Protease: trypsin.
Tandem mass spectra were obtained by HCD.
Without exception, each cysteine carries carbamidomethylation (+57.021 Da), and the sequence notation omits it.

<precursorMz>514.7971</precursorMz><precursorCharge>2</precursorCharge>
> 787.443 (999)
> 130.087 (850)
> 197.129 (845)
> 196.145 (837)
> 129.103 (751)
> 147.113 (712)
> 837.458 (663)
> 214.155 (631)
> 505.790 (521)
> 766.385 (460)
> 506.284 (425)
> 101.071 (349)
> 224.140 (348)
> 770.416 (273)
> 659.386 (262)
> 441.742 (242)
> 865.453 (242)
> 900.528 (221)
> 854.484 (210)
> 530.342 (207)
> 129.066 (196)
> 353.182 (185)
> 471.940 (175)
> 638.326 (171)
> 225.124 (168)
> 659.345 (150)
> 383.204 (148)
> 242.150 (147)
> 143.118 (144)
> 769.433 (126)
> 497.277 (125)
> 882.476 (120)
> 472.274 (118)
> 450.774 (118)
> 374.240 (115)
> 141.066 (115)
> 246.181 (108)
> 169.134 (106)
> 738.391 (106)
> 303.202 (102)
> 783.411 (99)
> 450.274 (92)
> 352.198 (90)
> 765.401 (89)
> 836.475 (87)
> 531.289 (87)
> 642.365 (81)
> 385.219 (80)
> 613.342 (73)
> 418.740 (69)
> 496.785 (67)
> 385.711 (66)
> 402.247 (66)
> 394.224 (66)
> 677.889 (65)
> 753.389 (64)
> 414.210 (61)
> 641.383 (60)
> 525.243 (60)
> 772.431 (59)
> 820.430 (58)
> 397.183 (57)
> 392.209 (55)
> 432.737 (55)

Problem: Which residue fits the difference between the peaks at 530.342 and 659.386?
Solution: The separation is 129.044, consistent with glutamate (E) at residue mass 129.043.

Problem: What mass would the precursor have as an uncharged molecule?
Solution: 1027.580 Da, which is the difference m/z − 1.00728 multiplied by 2.

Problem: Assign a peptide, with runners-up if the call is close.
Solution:
* QLQERAGVK: 99%

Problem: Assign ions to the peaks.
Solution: 787.443 = y7, 130.087 = y1-NH3, 129.103 = y1-H2O, 147.113 = y1, 214.155 = a2, 505.790 = parent-H2O++, 766.385 = b7-NH3, 506.284 = parent-NH3++, 101.071 = a1, 224.140 = b2-H2O, 770.416 = y7-NH3, 659.386 = y6, 441.742 = b8++, 865.453 = b8-NH3, 900.528 = y8, 854.484 = a8, 530.342 = y5, 129.066 = internal AG, 353.182 = b3-NH3, 638.326 = b5-NH3, 225.124 = b2-NH3, 383.204 = b7-H2O++, 242.150 = b2, 769.433 = y7-H2O, 882.476 = b8, 374.240 = y4, 246.181 = y2, 303.202 = y3, 783.411 = b7, 352.198 = b3-H2O, 765.401 = b7-H2O, 385.219 = y7-H2O++, 385.711 = y7-NH3++, 394.224 = y7++, 414.210 = internal QER, 392.209 = b7++, 432.737 = b8-H2O++